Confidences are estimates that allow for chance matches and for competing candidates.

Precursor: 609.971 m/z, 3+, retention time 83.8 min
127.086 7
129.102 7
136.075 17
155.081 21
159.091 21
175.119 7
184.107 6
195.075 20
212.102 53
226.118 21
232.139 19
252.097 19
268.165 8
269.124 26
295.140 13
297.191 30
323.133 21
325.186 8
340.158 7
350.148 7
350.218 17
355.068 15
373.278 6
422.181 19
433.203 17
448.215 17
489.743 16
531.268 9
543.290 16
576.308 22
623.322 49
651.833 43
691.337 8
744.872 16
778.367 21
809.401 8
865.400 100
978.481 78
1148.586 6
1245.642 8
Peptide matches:
- NPGAWGPGIISSDKSEGR, probability 99%
Calculated mass: 1826.8911 Da
Cleavages seen: 14 of 17
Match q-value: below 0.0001
Protein: Lysine-specific permease (LYP1, P32487)
Location: 287-304
Order taken from the database: N1-P2, G8-I9, S15-E16
Interpreted peaks: y8 at 865.400; y9 at 978.481; b2 at 212.102; y12(2+) at 623.322; y13(2+) at 651.833; b3 at 269.124; y5 at 576.308; PGA internal at 226.118; immonium W at 159.091; PG internal at 155.081; y7 at 778.367; b4-NH3 at 323.133; b2-NH3 at 195.075; y2 at 232.139; b3-NH3 at 252.097; y8(2+) at 433.203; y4 at 448.215; y9(2+) at 489.743; y14(2+) at 744.872; y6 at 691.337; PGI internal at 268.165; y12 at 1245.642; GPGI internal at 325.186; y1 at 175.119; b4 at 340.158; PG-CO internal at 127.086; a2 at 184.107; y11 at 1148.586

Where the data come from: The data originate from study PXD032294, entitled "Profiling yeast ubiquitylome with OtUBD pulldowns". In terms of species, the sample is from Saccharomyces cerevisiae. Digestion enzyme: trypsin. Spectra from Q Exactive.